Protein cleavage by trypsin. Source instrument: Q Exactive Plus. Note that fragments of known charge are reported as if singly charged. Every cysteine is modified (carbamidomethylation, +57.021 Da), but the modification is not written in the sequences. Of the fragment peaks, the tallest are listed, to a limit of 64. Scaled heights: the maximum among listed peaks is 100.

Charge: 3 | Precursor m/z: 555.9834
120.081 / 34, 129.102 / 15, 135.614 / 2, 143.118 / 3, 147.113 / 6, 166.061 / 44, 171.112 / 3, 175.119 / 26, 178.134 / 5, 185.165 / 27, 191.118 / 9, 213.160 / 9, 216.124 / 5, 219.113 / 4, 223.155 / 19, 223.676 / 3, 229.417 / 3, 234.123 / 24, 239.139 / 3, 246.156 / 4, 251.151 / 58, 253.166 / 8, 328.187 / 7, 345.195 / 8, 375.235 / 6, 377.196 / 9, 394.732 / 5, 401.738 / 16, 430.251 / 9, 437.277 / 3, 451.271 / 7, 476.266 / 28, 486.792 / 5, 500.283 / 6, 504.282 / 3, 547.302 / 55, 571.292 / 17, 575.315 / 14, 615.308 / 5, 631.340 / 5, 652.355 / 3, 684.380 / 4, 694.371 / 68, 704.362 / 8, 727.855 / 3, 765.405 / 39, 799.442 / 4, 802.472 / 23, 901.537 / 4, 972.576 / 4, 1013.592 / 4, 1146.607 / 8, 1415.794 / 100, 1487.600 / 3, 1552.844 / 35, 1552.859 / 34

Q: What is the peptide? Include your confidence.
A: IHLRPGQVAFAVMAR
Certainty: 0.99
Other candidates: none

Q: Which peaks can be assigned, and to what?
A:
y13	1415.794
y6	694.371
b2	251.151
y5	547.302
y7	765.405
immonium F	120.081
y14	1552.859
y4	476.266
y1	175.119
b7	802.472
a2	223.155
b7 2+	401.738
y3	377.196
int. AF-CO	191.118
y11	1146.607
b8 2+	451.271
b9 2+	486.792
b9	972.576
y2	246.156
b8	901.537
int. AF	219.113
int. VA	171.112
int. VA-CO	143.118

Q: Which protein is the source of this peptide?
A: Pyruvoyl-dependent arginine decarboxylase (pdaD, A0A060HHT8), residues 72 to 86.

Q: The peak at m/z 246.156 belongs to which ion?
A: m/z 246.156 is labelled y2, which refers to the last 2 residues (AR), charge 1+.